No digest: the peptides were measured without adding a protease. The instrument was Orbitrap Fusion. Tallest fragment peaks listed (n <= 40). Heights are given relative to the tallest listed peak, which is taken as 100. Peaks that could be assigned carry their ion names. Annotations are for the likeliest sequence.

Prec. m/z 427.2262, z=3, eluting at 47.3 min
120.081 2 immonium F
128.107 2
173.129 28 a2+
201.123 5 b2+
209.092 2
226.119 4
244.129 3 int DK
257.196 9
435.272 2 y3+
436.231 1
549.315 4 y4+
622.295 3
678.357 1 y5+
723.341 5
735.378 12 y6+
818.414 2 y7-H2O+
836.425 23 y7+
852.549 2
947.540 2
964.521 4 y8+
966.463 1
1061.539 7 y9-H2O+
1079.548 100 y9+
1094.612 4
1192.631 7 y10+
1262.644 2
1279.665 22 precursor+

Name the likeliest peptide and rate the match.
1. SIDKTGENFRL, very high

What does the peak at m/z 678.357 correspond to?
The peak at m/z 678.357 belongs to y5+, i.e. the last 5 residues (ENFRL), charge 1+.

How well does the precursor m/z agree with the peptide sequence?
Using the theoretical m/z of 427.2262, one obtains an error of 0.0 ppm.

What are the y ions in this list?
y3, y4, y5, y6, y7, y8, y9 and y10.

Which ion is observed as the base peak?
m/z: 1079.548 | Ion: y9+ | Description: the last 9 residues (DKTGENFRL), charge 1+